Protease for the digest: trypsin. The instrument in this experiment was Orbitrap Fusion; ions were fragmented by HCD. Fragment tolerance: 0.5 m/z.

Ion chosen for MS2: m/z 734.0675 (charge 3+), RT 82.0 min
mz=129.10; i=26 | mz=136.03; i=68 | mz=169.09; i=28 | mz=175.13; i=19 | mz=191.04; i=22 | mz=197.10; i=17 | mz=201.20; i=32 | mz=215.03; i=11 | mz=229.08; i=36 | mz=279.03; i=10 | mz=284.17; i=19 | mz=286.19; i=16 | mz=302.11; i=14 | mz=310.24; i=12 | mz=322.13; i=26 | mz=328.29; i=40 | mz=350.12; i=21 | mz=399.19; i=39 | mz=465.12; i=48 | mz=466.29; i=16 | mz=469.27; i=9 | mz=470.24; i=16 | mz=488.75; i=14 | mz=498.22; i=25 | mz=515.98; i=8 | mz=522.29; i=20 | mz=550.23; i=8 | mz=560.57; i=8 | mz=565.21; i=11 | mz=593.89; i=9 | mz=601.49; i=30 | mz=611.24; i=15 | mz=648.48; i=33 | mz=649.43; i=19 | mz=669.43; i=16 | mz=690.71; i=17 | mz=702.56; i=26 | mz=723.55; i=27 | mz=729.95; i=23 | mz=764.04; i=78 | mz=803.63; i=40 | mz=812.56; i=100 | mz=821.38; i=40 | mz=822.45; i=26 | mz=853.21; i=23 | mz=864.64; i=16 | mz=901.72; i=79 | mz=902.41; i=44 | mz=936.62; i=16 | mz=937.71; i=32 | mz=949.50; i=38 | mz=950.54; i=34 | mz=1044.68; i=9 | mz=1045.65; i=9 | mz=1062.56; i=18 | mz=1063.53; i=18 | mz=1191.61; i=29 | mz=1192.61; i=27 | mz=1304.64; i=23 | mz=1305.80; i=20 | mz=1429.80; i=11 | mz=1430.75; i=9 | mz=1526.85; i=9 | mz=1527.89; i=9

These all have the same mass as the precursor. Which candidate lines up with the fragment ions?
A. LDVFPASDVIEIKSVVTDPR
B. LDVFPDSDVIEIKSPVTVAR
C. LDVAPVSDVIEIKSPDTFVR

The answer is C. How many b and y ions match? 7 for A, 6 for B and 16 for C.

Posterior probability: 99%
Interpreted peaks:
175.13,y1
522.29,y4
821.38,y7
949.50,y8
1062.56,y9
1191.61,y10
1304.64,y11
702.56,y12^2
803.63,y14^2
853.21,y15^2
901.72,y16^2
601.49,y16^3
229.08,b2
328.29,b3
399.19,b4
201.20,a2
310.24,b3-H2O or y5-H2O^2
822.45,y7+i
1192.61,y10+i
1305.80,y11+i